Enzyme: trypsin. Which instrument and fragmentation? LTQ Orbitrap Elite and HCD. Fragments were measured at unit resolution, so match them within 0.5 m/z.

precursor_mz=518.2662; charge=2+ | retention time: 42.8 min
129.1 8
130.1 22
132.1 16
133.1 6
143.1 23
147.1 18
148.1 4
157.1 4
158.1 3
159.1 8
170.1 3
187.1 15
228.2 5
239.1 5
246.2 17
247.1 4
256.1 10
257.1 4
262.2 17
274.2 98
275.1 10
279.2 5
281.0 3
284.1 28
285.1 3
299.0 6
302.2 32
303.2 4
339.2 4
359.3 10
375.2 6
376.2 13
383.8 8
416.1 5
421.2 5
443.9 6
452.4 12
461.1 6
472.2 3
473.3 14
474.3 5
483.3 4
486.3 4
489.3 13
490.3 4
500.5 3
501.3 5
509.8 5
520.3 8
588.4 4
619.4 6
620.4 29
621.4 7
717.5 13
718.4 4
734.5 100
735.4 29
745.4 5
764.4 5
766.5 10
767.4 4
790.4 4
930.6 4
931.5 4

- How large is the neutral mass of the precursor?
  In daltons, 1034.518, from (m/z − 1.00728) × 2.

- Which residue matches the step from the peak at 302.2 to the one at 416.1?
  The residue mass of asparagine (N) is 114.0, which matches the gap of 113.9.

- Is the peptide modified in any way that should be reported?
  No, there is none to report.

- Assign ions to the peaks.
  y1 147.1, y2 246.2, y3 359.3, y4 473.3, y5 620.4, y6 734.5, b2 302.2, b3 416.1, b6 790.4, y1-H2O 129.1, y1-NH3 130.1, y2-H2O 228.2, y6-NH3 717.5, b2-H2O 284.1, a2 274.2, imm. W 159.1, y4 13C 474.3, y5 13C 621.4, y6-NH3 13C 718.4, y6 13C 735.4

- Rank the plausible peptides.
  DWNFNIVK
P(correct): 0.99
Not ruled out: n/a

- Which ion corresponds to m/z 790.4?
  Peak at m/z 790.4, assigned b6: the first 6 residues (DWNFNI), charge 1+.

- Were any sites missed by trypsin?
  No missed cleavages.

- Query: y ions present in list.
  y1, y2, y3, y4, y5 and y6.